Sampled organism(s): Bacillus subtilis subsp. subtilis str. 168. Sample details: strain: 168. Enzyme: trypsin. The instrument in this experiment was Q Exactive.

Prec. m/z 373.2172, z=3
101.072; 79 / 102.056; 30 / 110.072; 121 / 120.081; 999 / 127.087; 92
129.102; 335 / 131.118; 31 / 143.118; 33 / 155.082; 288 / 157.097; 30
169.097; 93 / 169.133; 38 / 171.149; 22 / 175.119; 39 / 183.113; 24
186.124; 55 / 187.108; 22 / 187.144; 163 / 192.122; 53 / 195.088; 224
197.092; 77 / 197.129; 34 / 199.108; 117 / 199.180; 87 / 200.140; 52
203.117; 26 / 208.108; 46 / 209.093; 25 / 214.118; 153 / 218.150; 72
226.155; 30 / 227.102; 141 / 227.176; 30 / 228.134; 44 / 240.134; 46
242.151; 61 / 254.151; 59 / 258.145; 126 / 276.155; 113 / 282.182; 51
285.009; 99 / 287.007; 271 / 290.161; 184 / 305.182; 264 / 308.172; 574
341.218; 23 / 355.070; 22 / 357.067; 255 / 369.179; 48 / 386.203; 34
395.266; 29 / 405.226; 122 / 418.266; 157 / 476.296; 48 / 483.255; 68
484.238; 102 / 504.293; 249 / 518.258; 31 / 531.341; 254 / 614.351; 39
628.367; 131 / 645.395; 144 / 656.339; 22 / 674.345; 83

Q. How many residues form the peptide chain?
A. It contains 10 residues.

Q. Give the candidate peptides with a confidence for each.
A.
  HGIPVLQPEK (0.99)

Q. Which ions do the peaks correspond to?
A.
101.072 → imm Q
102.056 → imm E
110.072 → imm H
129.102 → y1-H2O
187.108 → y3++
195.088 → b2
203.117 → b4++
258.145 → y2-H2O
276.155 → y2
290.161 → b3-H2O
308.172 → b3
341.218 → VLQ internal
405.226 → b4
476.296 → a5
483.255 → y4-H2O
484.238 → y4-NH3
504.293 → b5
614.351 → y5

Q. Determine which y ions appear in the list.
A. y2, y3 and y5.

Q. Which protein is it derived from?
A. Methionyl-tRNA formyltransferase (fmt, P94463), residues 56 to 65.